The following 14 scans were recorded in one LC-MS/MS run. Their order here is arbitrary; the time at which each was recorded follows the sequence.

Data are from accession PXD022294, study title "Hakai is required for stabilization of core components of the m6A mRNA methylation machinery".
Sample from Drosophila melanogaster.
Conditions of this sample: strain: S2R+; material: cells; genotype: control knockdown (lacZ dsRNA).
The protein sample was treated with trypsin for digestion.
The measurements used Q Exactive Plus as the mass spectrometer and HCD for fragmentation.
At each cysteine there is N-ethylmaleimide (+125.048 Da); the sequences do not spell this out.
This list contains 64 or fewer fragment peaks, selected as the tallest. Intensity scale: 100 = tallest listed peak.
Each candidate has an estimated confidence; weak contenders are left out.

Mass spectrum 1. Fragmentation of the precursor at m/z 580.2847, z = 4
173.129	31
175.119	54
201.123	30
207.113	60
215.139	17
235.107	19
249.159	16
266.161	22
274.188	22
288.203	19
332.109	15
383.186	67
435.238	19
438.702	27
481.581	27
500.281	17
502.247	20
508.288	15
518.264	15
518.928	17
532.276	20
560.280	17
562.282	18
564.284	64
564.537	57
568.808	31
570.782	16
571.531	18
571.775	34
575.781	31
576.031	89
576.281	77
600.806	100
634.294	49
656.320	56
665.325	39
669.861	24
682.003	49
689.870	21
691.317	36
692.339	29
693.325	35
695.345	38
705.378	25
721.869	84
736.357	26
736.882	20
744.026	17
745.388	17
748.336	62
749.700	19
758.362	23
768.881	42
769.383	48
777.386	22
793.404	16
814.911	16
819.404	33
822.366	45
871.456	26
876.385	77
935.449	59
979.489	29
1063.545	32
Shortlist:
- AYRQDGGQLEHKIEEEM[+15.9949]IR - very strong
Peak labels:
y1	175.119
a2	207.113
b2	235.107
int(HK)	266.161
y2	288.203
y3	435.238
b8^2	438.702
y11^3	481.581
y4-CH4SO	500.281
int(LEHK)	508.288
y8^2	532.276
y14^3	562.282
y4	564.284
y9-CH4SO^2	568.808
p-H2O^4	575.781
p-NH3^4	576.031
p-NH3^4 M+1	576.281
y9^2	600.806
b5	634.294
y10-H2O^2	656.320
y10^2	665.325
y11-CH4SO^2	689.870
b6	691.317
b12^2	692.339
y5	693.325
y17^3	695.345
y11^2	721.869
b7	748.336
y18^3	749.700
y12-NH3^2	777.386
y6	822.366
y7-CH4SO	871.456
y7	935.449
y8	1063.545
Retention time: 92.8 min

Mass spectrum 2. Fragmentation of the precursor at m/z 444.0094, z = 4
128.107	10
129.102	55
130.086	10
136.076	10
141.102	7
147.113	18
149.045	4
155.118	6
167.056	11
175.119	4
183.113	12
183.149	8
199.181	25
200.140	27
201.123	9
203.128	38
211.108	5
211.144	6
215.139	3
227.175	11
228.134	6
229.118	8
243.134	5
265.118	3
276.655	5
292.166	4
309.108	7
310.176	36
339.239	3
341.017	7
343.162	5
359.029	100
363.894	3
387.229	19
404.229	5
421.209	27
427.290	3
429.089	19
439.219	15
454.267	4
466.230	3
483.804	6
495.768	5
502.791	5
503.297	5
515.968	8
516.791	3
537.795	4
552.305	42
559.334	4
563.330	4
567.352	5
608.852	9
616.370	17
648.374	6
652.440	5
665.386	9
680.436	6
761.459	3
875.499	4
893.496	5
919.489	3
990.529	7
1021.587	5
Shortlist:
- NLDAKPIKDLLLEYK - very strong
Peak labels:
y1-H2O	129.102
y1-NH3	130.086
imm(Y)	136.076
y1	147.113
a2	200.140
b2-NH3	211.108
b2	228.134
y4^2	276.655
y2-H2O	292.166
y2	310.176
int(KPI)	339.239
b3	343.162
y13^4	387.229
y3-H2O	421.209
y3	439.219
int(PIKD)	454.267
y8-NH3^2	502.791
y8-NH3^2 M+1	503.297
y13^3	515.968
y4	552.305
y9-NH3^2	559.334
int(PIKDL)	567.352
y10^2	616.370
y5	665.386
int(PIKDLL)	680.436
y7	893.496
y8	1021.587
Retention time: 161.5 min

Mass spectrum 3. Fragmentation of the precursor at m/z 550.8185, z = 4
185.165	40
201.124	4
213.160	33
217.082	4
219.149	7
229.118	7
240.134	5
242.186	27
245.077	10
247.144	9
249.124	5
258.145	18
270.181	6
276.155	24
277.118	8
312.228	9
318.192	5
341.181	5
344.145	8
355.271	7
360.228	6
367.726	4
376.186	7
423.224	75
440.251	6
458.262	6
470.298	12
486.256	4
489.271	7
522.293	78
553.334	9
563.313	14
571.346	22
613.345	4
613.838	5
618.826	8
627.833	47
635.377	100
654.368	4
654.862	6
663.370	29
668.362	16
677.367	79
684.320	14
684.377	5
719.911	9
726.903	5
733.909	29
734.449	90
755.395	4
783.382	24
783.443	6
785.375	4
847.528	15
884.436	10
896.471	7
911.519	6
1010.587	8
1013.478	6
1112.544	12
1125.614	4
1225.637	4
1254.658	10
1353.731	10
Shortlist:
- LKIDTPDKVDEVIVLVFEK - very strong
Peak labels:
int(VI-CO)	185.165
int(ID-CO)	201.124
int(VI)	213.160
int(DT)	217.082
int(VF-CO)	219.149
int(ID)	229.118
b2	242.186
int(DE)	245.077
int(VF)	247.144
int(FE-CO)	249.124
y2-H2O	258.145
y2	276.155
int(FE)	277.118
int(VIV)	312.228
y5^2	318.192
int(PDK)	341.181
int(VDE)	344.145
b3	355.271
int(LVF)	360.228
y6^2	367.726
int(VFE)	376.186
y3	423.224
int(PDKV)	440.251
int(KIDT)	458.262
b4	470.298
int(LVFE)	489.271
y4	522.293
b5-H2O	553.334
b10^2	563.313
b5	571.346
b11-H2O^2	618.826
b11^2	627.833
y5	635.377
b12-H2O^2	668.362
b12^2	677.367
int(PDKVDE)	684.320
b13^2	733.909
y6	734.449
b14^2	783.443
y7	847.528
b8	911.519
b9	1010.587
b10	1125.614
b11	1254.658
b12	1353.731
Retention time: 212.1 min

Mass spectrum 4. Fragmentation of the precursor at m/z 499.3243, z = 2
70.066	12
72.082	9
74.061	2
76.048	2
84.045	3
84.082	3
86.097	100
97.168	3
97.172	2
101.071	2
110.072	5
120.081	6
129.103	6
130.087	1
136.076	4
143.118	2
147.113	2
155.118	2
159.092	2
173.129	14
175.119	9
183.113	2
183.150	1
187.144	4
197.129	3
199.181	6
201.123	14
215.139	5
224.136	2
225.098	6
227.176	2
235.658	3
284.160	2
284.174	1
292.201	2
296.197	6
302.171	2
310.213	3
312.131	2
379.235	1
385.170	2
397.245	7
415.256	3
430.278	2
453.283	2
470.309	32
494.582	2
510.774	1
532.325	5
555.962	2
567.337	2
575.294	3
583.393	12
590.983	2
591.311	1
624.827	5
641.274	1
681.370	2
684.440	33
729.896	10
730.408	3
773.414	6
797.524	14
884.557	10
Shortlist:
- LSITLPVVR - very strong
Peak labels:
imm(P)	70.066
imm(V)	72.082
imm(T)	74.061
imm(L/I)	86.097
a2	173.129
y1	175.119
b2-H2O	183.113
int(IT-CO)	187.144
int(PV)	197.129
b2	201.123
int(IT)	215.139
y4^2	235.658
int(SIT-H2O)	284.160
y5^2	292.201
b3-H2O	296.197
int(SIT)	302.171
int(LPV)	310.213
b4-H2O	397.245
b4	415.256
y4-NH3	453.283
y4	470.309
y5	583.393
y6	684.440
y7	797.524
y8	884.557
Retention time: 161.1 min

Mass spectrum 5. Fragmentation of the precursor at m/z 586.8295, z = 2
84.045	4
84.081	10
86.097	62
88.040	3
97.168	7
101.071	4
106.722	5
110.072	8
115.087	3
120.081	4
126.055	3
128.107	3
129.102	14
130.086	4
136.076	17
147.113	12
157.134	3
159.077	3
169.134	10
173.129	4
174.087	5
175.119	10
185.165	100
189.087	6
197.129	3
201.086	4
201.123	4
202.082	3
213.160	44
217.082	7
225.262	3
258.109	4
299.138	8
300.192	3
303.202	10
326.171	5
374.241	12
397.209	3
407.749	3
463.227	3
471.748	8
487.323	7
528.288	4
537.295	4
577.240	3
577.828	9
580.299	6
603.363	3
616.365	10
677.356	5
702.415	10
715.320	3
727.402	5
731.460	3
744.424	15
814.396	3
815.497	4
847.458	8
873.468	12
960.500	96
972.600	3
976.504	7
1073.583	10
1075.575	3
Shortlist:
- VLSEQELAGVK - very strong
Peak labels:
imm(E-H2O)	84.045
imm(K-NH3)	84.081
imm(L/I)	86.097
imm(Q)	101.071
y1-H2O	129.102
y1-NH3	130.086
y1	147.113
int(LS-CO)	173.129
a2	185.165
int(SE-CO)	189.087
int(LS)	201.123
b2	213.160
int(SE)	217.082
int(EQ)	258.109
b3	300.192
y3	303.202
y4	374.241
y9-H2O^2	471.748
y5	487.323
y10-H2O^2	528.288
y10^2	537.295
p-H2O^2	577.828
y6	616.365
y7-NH3	727.402
y7	744.424
y8	873.468
y9	960.500
y10	1073.583
Retention time: 96.7 min

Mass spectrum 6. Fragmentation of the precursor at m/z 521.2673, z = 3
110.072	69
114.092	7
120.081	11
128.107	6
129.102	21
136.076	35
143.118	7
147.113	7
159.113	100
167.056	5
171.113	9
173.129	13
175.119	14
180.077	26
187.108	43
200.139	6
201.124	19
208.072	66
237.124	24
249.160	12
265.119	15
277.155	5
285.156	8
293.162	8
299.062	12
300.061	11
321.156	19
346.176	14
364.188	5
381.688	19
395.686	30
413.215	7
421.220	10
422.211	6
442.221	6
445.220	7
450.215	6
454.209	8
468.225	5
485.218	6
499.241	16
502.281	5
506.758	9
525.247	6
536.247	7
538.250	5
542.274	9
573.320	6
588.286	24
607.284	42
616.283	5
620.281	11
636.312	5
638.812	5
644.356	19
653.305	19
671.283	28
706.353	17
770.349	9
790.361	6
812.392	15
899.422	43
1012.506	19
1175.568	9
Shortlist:
- SVVTYLSGDNLHEK - very strong
Peak labels:
imm(H)	110.072
y1-H2O	129.102
imm(Y)	136.076
y1	147.113
a2	159.113
b2	187.108
int(VTY-H2O)	346.176
int(VTY)	364.188
y3	413.215
y8^2	450.215
y9^2	506.758
y10^2	588.286
y11^2	638.812
y7	812.392
y8	899.422
y9	1012.506
y10	1175.568
Retention time: 106.7 min

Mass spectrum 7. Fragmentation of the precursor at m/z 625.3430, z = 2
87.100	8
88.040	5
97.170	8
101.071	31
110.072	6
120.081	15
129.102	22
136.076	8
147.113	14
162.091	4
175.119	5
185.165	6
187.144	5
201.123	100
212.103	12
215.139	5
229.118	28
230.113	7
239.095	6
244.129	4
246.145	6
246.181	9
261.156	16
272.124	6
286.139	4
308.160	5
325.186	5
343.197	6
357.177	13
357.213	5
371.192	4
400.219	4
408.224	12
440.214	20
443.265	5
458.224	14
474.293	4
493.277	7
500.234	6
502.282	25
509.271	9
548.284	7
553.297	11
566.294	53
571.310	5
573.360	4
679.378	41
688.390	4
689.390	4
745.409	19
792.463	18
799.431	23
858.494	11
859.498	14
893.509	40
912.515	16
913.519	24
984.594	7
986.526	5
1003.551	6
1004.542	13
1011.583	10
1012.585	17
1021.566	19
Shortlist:
- DIQTLLGTFNK - very strong
Peak labels:
a1	88.040
imm(Q)	101.071
imm(F)	120.081
y1-H2O	129.102
y1	147.113
int(TL-CO)	187.144
a2	201.123
int(QT-H2O)	212.103
int(TL)	215.139
b2	229.118
int(QT)	230.113
y2-NH3	244.129
y2	261.156
int(IQT-H2O)	325.186
int(IQT)	343.197
b3	357.177
y3	408.224
b4-H2O	440.214
b4	458.224
y9-H2O^2	502.282
y4	509.271
y5-H2O	548.284
b5-H2O	553.297
y5	566.294
b5	571.310
y6	679.378
y7	792.463
y8	893.509
y9-H2O	1003.551
y9-NH3	1004.542
y9	1021.566
Retention time: 187.6 min

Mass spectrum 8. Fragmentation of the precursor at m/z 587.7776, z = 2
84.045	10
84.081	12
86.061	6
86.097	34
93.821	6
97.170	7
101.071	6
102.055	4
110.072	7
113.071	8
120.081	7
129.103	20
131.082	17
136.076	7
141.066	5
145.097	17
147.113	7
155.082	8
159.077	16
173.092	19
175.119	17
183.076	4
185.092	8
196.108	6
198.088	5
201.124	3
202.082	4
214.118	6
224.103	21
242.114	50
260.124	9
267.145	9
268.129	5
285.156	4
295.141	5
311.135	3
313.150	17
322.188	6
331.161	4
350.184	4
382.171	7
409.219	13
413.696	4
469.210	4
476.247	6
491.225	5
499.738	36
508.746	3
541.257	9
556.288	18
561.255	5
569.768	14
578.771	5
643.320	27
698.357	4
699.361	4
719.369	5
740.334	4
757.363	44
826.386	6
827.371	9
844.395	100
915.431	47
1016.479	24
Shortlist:
- GTTASNSFSFR - very strong
Peak labels:
imm(F)	120.081
a2	131.082
b2-H2O	141.066
int(TA-CO)	145.097
int(TA-H2O)	155.082
b2	159.077
int(TA)	173.092
y1	175.119
int(SN)	202.082
b3-H2O	242.114
b3	260.124
b4-H2O	313.150
y2	322.188
b4	331.161
y3	409.219
y7-H2O^2	413.696
int(SFSF)	469.210
y9-H2O^2	499.738
y9^2	508.746
y4	556.288
p-H2O^2	578.771
y5	643.320
y6-NH3	740.334
y6	757.363
y7-H2O	826.386
y7-NH3	827.371
y7	844.395
y8	915.431
y9	1016.479
Retention time: 86.0 min

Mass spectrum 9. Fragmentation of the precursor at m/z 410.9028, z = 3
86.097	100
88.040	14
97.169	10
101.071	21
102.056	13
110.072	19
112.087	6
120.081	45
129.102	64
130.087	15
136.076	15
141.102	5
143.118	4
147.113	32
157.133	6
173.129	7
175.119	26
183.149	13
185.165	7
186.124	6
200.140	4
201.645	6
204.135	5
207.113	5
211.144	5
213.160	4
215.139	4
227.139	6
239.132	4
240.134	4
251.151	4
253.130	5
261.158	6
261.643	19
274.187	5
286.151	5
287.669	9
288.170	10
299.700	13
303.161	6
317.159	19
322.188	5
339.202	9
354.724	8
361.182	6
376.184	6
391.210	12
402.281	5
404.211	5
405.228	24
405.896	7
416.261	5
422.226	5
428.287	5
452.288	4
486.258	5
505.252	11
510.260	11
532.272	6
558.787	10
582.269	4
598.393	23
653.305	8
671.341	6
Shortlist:
- [-17.0265]-QKQHQPLQLK - very strong
Peak labels:
imm(L/I)	86.097
imm(Q)	101.071
imm(H)	110.072
y1-H2O	129.102
y1-NH3	130.087
y1	147.113
b2	240.134
b4^2	253.130
y5^2	299.700
b5^2	317.159
int(QPL)	339.202
p-NH3^3	405.228
b7^2	422.226
int(PLQL)	452.288
b8^2	486.258
b4	505.252
y5	598.393
Retention time: 50.7 min

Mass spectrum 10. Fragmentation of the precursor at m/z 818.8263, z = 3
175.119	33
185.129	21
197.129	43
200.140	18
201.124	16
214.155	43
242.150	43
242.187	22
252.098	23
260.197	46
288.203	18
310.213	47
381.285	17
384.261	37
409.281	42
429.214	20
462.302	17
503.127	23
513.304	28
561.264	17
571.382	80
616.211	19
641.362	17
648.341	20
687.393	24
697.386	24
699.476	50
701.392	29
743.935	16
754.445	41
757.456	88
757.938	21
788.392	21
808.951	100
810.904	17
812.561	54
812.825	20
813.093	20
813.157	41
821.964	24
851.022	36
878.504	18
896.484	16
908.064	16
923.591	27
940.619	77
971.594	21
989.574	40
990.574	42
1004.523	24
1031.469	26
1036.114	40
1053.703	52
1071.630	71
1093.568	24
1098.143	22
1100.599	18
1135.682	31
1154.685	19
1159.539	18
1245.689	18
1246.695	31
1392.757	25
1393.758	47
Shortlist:
- ALKAEQIKYENLLQLKPTILK - very strong
Peak labels:
b2	185.129
int(KA)	200.140
int(QI-CO)	214.155
int(QI)	242.150
y2-H2O	242.187
y2	260.197
b4	384.261
y8-NH3^2	462.302
b5	513.304
y5	571.382
b6	641.362
y6	699.476
b12^2	701.392
b7	754.445
y19^3	757.456
b13^2	757.938
y7	812.561
p-H2O^3	812.825
p-NH3^3	813.157
b14^2	821.964
y14^2	851.022
b15^2	878.504
y8-NH3	923.591
y8	940.619
y16^2	971.594
y17^2	1036.114
y9	1053.703
y18^2	1071.630
b19^2	1098.143
y19^2	1135.682
b20^2	1154.685
Retention time: 166.7 min

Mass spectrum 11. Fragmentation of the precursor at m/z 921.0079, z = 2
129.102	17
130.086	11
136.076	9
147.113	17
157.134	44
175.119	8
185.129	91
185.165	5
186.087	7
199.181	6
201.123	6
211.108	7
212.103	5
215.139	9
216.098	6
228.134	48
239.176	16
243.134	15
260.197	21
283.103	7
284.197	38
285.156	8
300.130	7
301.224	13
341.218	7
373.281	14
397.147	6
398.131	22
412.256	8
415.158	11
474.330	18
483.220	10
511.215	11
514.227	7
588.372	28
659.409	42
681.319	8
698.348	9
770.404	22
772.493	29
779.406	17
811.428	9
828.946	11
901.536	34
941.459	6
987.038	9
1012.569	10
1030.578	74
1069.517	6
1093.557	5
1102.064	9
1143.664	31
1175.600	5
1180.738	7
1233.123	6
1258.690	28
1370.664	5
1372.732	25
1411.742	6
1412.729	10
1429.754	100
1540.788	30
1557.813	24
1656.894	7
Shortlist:
- ALVQGNDIEELANTLLK - very strong
Peak labels:
y1-H2O	129.102
y1-NH3	130.086
y1	147.113
a2	157.134
b2	185.129
int(QG)	186.087
int(TL)	215.139
int(NT)	216.098
int(VQ)	228.134
int(IE)	243.134
y2	260.197
b3	284.197
int(VQG)	285.156
int(QGN)	300.130
int(LVQ)	341.218
y3	373.281
b4	412.256
int(QGND)	415.158
y4	474.330
y5	588.372
y6	659.409
b7-NH3	681.319
b7	698.348
y14-H2O^2	770.404
y7	772.493
y14^2	779.406
b8	811.428
y15^2	828.946
y8	901.536
y9-H2O	1012.569
y9	1030.578
b10	1069.517
y10	1143.664
y11	1258.690
y12	1372.732
y13-H2O	1411.742
y13-NH3	1412.729
y13	1429.754
y14-NH3	1540.788
y14	1557.813
y15	1656.894
Retention time: 213.6 min

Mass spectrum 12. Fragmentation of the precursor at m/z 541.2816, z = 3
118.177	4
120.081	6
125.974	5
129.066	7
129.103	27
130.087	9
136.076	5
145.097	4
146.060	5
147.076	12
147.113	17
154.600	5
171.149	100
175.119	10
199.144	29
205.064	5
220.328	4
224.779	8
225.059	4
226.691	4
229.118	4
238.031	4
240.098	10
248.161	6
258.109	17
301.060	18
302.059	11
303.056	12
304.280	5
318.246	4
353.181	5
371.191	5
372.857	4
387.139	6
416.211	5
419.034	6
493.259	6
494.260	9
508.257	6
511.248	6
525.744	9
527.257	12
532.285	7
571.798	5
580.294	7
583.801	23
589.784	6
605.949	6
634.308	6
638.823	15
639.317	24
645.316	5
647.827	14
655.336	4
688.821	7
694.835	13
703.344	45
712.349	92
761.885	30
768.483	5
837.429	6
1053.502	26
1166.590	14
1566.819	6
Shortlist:
- VVEQISEEKSASSTK - very strong
Peak labels:
y1-H2O	129.103
y1-NH3	130.087
y1	147.113
a2	171.149
b2	199.144
int(VE)	229.118
int(EQ-H2O)	240.098
y2	248.161
int(EQ)	258.109
int(EQI-H2O)	353.181
int(EQI)	371.191
int(EKSA)	416.211
y5	493.259
y14^3	508.257
y10^2	527.257
y6	580.294
y11^2	583.801
y12-H2O^2	638.823
y12-NH3^2	639.317
y12^2	647.827
y13-H2O^2	703.344
y13^2	712.349
y14^2	761.885
y8	837.429
y10	1053.502
y11	1166.590
Retention time: 42.4 min

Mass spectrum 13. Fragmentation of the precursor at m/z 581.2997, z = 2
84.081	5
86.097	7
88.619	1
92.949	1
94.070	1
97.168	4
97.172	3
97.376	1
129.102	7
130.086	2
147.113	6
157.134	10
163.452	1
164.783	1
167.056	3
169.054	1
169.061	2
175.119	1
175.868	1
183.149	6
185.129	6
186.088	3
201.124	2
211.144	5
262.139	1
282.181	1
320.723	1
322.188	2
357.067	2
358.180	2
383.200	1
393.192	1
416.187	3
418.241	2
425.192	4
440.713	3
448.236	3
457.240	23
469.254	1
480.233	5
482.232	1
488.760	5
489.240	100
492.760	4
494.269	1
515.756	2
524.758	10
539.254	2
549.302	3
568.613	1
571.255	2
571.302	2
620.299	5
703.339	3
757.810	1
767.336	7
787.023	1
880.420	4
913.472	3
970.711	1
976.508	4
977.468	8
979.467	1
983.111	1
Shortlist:
- LAPLM[+15.9949]SDRDK - very strong
Peak labels:
imm(K-NH3)	84.081
imm(L/I)	86.097
y1-H2O	129.102
y1-NH3	130.086
y1	147.113
a2	157.134
int(PL-CO)	183.149
b2	185.129
int(PL)	211.144
y2	262.139
b3	282.181
int(PLM[+15.9949])	358.180
y3	418.241
y7^2	440.713
y8-CH4SO^2	457.240
y8-H2O^2	480.233
y8^2	489.240
y9-CH4SO^2	492.760
y9-H2O^2	515.756
y9^2	524.758
p-CH4SO^2	549.302
y5	620.299
y6-CH4SO	703.339
y6	767.336
y7	880.420
y8-CH4SO	913.472
y8	977.468
Retention time: 38.8 min

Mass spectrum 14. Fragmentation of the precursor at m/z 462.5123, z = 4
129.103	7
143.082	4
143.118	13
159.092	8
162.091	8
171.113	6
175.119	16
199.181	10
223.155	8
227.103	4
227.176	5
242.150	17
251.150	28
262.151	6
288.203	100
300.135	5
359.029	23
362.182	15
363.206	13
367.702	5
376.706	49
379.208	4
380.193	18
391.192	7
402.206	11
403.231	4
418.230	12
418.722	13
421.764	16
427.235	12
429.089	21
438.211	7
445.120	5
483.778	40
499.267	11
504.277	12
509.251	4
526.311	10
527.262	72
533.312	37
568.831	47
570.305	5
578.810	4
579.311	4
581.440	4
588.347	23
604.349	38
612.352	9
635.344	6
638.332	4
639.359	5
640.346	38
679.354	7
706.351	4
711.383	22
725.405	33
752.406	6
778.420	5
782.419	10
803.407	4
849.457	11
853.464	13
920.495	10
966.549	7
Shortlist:
- HLEFLAAVLQHGKDLR - very strong
Peak labels:
int(AA)	143.082
int(AV-CO)	143.118
int(AV)	171.113
y1	175.119
a2	223.155
int(LQ)	242.150
b2	251.150
y2	288.203
b3-H2O	362.182
y6^2	363.206
int(LQH)	379.208
b3	380.193
y3	403.231
y7-H2O^2	418.230
y7-NH3^2	418.722
y7^2	427.235
int(HGKD)	438.211
y8^2	483.778
a4	499.267
b4-H2O	509.251
b4	527.262
y9^2	533.312
y10^2	568.831
y5	588.347
y11^2	604.349
a5	612.352
b5	640.346
b6	711.383
y6	725.405
b7	782.419
y7	853.464
y8	966.549
Retention time: 163.1 min